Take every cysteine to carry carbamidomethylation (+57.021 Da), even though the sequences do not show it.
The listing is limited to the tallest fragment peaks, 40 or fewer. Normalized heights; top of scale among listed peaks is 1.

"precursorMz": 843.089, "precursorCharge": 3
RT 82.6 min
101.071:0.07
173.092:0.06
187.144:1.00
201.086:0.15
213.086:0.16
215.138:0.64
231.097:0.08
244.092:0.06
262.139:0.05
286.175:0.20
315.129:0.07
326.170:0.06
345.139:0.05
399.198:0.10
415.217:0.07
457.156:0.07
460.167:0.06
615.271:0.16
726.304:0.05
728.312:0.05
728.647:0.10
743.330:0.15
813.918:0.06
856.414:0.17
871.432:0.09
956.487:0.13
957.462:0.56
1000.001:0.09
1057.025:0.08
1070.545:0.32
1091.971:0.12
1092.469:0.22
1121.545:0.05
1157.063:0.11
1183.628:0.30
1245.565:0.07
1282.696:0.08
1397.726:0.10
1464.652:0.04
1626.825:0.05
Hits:
1) TLAENSGLDTQDVLITLQSEHDK (secure, 99%)
Elemental formula: C106H175N29O42
Share of listed intensity explained: 85%
Bonds covered: 17 of 22
Taxon: Marchantia polymorpha
Peaks accounted for: 262.139: y2; 399.198: y3; 615.271: y5; 743.330: y6; 856.414: y7; 957.462: y8; 1070.545: y9; 1183.628: y10; 1282.696: y11; 1397.726: y12; 1626.825: y14; 813.918: y14^2; 871.432: y15^2; 956.487: y17^2; 1000.001: y18^2; 1057.025: y19^2; 1121.545: y20^2; 1157.063: y21^2; 215.138: b2; 286.175: b3; 415.217: b4; 1245.565: b12; 726.304: y6-NH3; 187.144: a2; 173.092: int AE-CO; 201.086: int AE; 244.092: int EN; 315.129: int AEN; 345.139: int DTQ; 460.167: int DTQD; 101.071: immonium Q

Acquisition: Material from Marchantia polymorpha was analysed. Peptides were produced with trypsin as the protease. The instrument was Q Exactive Plus, and the fragmentation method was HCD.